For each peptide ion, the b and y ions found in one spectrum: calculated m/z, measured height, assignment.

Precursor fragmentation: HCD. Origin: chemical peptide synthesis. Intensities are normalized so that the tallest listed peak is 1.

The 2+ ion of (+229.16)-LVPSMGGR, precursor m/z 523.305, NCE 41
175.119 0.81 (y1)
232.140 0.04 (y2)
289.162 0.05 (y3)
302.647 0.03 (y6++)
343.254 1.00 (b1)
420.202 0.09 (y4)
442.323 0.74 (b2)
507.234 0.05 (y5)
604.287 0.81 (y6)
626.407 0.30 (b4)
703.356 0.27 (y7)
757.448 0.05 (b5)
814.469 0.08 (b6)

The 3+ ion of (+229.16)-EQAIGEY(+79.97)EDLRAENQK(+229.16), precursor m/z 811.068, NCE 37
359.213 0.14 (b1)
376.276 0.07 (y1)
487.271 0.15 (b2)
487.783 0.03 (y6++)
504.334 0.04 (y2)
544.325 1.00 (y7++)
558.308 0.19 (b3)
601.838 0.05 (y8++)
618.377 0.08 (y3)
671.393 0.18 (b4)
728.414 0.04 (b5)
747.420 0.05 (y4)
787.874 0.03 (y10++)
807.374 0.03 (b11++)
818.457 0.10 (y5)
857.457 0.07 (b6)
880.906 0.08 (y12++)
907.414 0.02 (b13++)
937.448 0.03 (y13++)
964.435 0.01 (b14++)
972.967 0.03 (y14++)
1087.642 0.02 (y7)
1229.529 0.02 (b8)
1344.556 0.10 (b9)

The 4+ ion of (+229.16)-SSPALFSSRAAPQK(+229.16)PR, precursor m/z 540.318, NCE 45
175.119 0.83 (y1)
272.172 0.28 (y2)
315.218 0.03 (y3++)
317.202 0.26 (b1)
404.234 0.78 (b2)
427.774 0.15 (y5++)
463.293 0.09 (y6++)
498.811 0.14 (y7++)
501.287 0.07 (b3)
553.328 0.05 (y13+++)
572.324 1.00 (b4)
581.825 0.10 (b9++)
585.679 0.17 (y14+++)
614.690 0.06 (y15+++)
617.343 0.04 (b10++)
620.378 0.10 (y9++)
629.700 0.04 (b14+++)
652.862 0.09 (b11++)
662.051 0.06 (b15+++)
663.894 0.06 (y10++)
685.408 0.43 (b5)
701.388 0.04 (b12++)
737.428 0.16 (y11++)
765.417 0.09 (b13++)
793.970 0.09 (y12++)
829.489 0.16 (y13++)
832.477 0.08 (b6)
854.541 0.23 (y5)
878.015 0.15 (y14++)
921.531 0.10 (y15++)
925.578 0.10 (y6)
996.615 0.11 (y7)

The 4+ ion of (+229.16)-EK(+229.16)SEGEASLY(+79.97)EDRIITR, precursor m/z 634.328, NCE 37
175.119 0.64 (y1)
276.167 0.22 (y2)
329.722 1.00 (y5++)
358.739 0.14 (b2++)
359.213 0.09 (b1)
387.235 0.82 (y6++)
389.251 0.24 (y3)
402.255 0.08 (b3++)
451.756 0.10 (y7++)
466.776 0.37 (b4++)
495.287 0.17 (b5++)
502.335 0.29 (y4)
559.808 0.62 (b6++)
573.271 0.04 (y8++)
595.327 0.53 (b7++)
638.843 0.78 (b8++)
658.436 0.03 (y5)
673.329 0.13 (y10++)
678.326 0.44 (b13+++)
695.385 0.34 (b9++)
708.848 0.20 (y11++)
716.021 0.16 (b14+++)
726.033 0.17 (y16+++)
753.715 0.18 (b15+++)
787.398 0.34 (b16+++)
801.880 0.20 (y13++)
816.900 0.14 (b10++)
881.421 0.18 (b11++)
909.917 0.06 (y15++)
938.935 0.21 (b12++)

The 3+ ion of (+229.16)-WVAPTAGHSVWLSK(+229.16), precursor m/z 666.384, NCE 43
376.276 0.50 (y1)
416.250 0.61 (b1)
463.308 0.88 (y2)
515.318 0.69 (b2)
525.290 0.14 (b8++)
568.806 0.19 (b9++)
576.392 0.52 (y3)
586.355 1.00 (b3)
618.340 0.01 (b10++)
683.408 0.02 (b4)
762.471 0.37 (y4)
784.456 0.19 (b5)
855.493 0.16 (b6)
861.540 0.09 (y5)
912.514 0.54 (b7)
948.572 0.09 (y6)

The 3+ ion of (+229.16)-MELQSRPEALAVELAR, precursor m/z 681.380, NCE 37
175.119 0.75 (y1)
246.156 0.06 (y2)
359.240 0.34 (y3)
361.211 0.12 (b1)
487.768 0.42 (b6++)
490.253 0.39 (b2)
534.806 0.06 (y10++)
536.295 0.03 (b7++)
587.351 0.14 (y5)
600.816 0.15 (b8++)
603.337 0.29 (b3)
636.334 0.21 (b9++)
656.373 0.06 (y12++)
658.388 0.25 (y6)
692.876 0.23 (b10++)
720.402 0.07 (y13++)
728.395 0.67 (b11++)
731.396 0.26 (b4)
771.472 0.16 (y7)
776.944 0.26 (y14++)
777.929 0.52 (b12++)
818.428 0.13 (b5)
841.465 0.17 (y15++)
842.451 1.00 (b13++)
898.993 0.19 (b14++)
934.511 0.23 (b15++)
971.552 0.11 (y9)
1068.605 0.79 (y10)
1455.783 0.03 (b11)
1683.894 0.04 (b13)

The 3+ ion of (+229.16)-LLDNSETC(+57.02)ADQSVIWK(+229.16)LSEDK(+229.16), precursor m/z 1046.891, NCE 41
343.254 0.75 (b1)
376.276 0.94 (y1)
456.338 0.34 (b2)
491.303 0.23 (y2)
571.365 1.00 (b3)
589.363 0.07 (y6++)
620.345 0.15 (y3)
682.403 0.13 (y7++)
685.408 0.34 (b4)
707.377 0.41 (y4)
738.945 0.08 (y8++)
772.440 0.26 (b5)
788.479 0.03 (y9++)
820.461 0.42 (y5)
831.995 0.03 (y10++)
896.024 0.05 (y11++)
901.483 0.43 (b6)
953.538 0.02 (y12++)
1002.531 0.22 (b7)
1119.596 0.03 (y15++)
1160.106 0.03 (b16++)
1162.561 0.10 (b8)
1177.719 0.14 (y6)
1216.648 0.02 (b17++)
1233.598 0.08 (b9)
1348.625 0.24 (b10)
1363.799 0.14 (y7)
1476.883 0.05 (y8)
1563.716 0.04 (b12)
1775.868 0.01 (b14)

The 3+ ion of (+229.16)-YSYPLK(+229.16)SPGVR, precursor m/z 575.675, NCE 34
175.119 1.00 (y1)
274.187 0.03 (y2)
393.234 0.23 (b1)
428.262 0.19 (y4)
436.779 0.08 (y6++)
480.266 0.23 (b2)
515.294 0.18 (y5)
541.848 0.47 (y8++)
605.865 0.65 (b6++)
623.379 0.16 (y9++)
643.329 0.36 (b3)
649.381 0.64 (b7++)
666.896 0.51 (y10++)
697.908 0.03 (b8++)
726.419 0.48 (b9++)
775.953 0.53 (b10++)
872.552 0.03 (y6)
1082.688 0.05 (y8)

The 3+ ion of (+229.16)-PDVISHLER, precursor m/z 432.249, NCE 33
175.119 0.22 (y1)
277.656 0.39 (y4++)
304.162 0.14 (y2)
321.172 0.27 (y5++)
377.714 0.05 (y6++)
417.246 0.50 (y3)
427.248 0.04 (y7++)
439.750 0.05 (b6++)
442.250 1.00 (b2)
496.292 0.01 (b7++)
541.318 0.89 (b3)
554.305 0.29 (y4)
560.814 0.01 (b8++)
641.337 0.56 (y5)
654.402 0.17 (b4)
741.434 0.13 (b5)
754.421 0.06 (y6)
968.516 0.01 (y8)

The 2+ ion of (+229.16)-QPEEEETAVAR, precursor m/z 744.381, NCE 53
175.119 0.97 (y1)
246.156 0.20 (y2)
345.224 0.08 (y3)
358.229 1.00 (b1)
416.262 0.11 (y4)
455.282 0.03 (b2)
517.309 0.17 (y5)
584.324 0.20 (b3)
646.352 0.08 (y6)
713.367 0.19 (b4)
775.394 0.04 (y7)
842.409 0.12 (b5)
904.437 0.03 (y8)
971.452 0.04 (b6)
1033.480 0.02 (y9)
1072.500 0.02 (b7)
1130.532 0.02 (y10)

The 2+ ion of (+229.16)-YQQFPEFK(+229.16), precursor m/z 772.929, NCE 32
375.223 0.02 (y4++)
376.276 0.23 (y1)
393.234 0.35 (b1)
521.292 0.32 (b2)
523.344 0.30 (y2)
649.351 0.51 (b3)
652.387 0.05 (y3)
749.440 1.00 (y4)
796.419 0.53 (b4)
893.472 0.01 (b5)
896.508 0.29 (y5)
1022.514 0.13 (b6)
1024.567 0.12 (y6)
1152.625 0.12 (y7)
1169.583 0.07 (b7)